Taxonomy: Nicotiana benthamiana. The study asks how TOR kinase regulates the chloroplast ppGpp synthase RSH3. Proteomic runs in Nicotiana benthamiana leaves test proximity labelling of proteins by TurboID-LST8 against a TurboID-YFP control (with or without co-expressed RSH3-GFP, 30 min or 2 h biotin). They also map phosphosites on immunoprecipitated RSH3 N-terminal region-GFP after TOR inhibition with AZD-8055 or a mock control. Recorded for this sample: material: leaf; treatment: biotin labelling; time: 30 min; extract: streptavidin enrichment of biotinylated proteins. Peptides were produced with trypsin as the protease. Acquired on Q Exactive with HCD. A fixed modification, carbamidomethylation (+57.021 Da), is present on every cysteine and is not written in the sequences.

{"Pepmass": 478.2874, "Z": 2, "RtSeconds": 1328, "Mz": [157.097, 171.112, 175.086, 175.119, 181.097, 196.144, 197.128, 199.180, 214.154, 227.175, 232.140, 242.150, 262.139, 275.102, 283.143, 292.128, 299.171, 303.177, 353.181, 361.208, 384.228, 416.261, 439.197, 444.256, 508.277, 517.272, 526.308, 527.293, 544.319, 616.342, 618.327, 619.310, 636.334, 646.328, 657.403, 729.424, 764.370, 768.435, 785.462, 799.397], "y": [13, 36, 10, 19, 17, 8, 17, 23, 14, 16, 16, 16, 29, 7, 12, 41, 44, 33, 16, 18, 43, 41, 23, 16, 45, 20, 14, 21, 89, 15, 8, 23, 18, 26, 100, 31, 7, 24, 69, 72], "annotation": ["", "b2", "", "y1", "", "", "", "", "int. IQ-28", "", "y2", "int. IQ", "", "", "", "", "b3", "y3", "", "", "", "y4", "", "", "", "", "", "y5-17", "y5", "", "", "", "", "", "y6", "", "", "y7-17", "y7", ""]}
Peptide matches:
- GIQIQIAGR	99%
Modifications: none
Calculated mass: 954.5611 Da
Precursor error: -0.9 ppm
Observed mass: 954.560 Da
Order taken from the database: G1-I2
Likely co-fragmented peptide: GVYQFVDK, charge 2, m/z 478.25; its peaks: 157.097 [b2]; 262.139 [y2]; 361.208 [y3]; 508.277 [y4]; 636.334 [y5]; 799.397 [y6]